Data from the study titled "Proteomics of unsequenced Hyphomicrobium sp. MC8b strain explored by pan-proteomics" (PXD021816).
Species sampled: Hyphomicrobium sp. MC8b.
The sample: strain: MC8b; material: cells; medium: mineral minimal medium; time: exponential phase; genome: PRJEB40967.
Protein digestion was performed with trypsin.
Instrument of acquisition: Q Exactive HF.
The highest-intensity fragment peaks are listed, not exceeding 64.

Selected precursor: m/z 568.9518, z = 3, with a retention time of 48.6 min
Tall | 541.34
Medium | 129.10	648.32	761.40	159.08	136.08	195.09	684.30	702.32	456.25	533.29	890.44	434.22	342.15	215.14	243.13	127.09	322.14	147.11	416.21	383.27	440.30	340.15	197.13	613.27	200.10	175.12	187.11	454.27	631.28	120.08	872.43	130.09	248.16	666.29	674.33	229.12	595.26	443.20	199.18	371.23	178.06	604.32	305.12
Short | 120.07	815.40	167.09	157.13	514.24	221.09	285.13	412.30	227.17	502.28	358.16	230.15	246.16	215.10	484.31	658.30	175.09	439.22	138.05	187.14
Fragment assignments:
147.11: y1+ +K
248.16: y2+ +T
434.22: y4+ +EG
533.29: y5+ +V
648.32: y6+ +D
761.40: y7+ +L
890.44: y8+ +E
195.09: b2+ +GH
342.15: b3+ +F
443.20: b4+ +T
631.28: b6+ +ST
702.32: b7+ +A
815.40: b8+ +I
129.10: y1-H2O+
130.09: y1-NH3+
230.15: y2-H2O+
416.21: y4-H2O+
872.43: y8-H2O+
613.27: b6-H2O+
684.30: b7-H2O+
167.09: a2+
674.33: a7+
340.15: ELD-H2O internal
358.16: ELD internal
120.08: immonium F
Likeliest peptide: GHFTSTAIELDVEGTK
ID confidence: firm
Mods: none | Calculated monoisotopic mass: 1703.8366 Da | Explained intensity: 43% | Cleavages seen: 12 of 15 | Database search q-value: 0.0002 | Order not shown by the fragments: G1-H2, S5-T6, E13-G14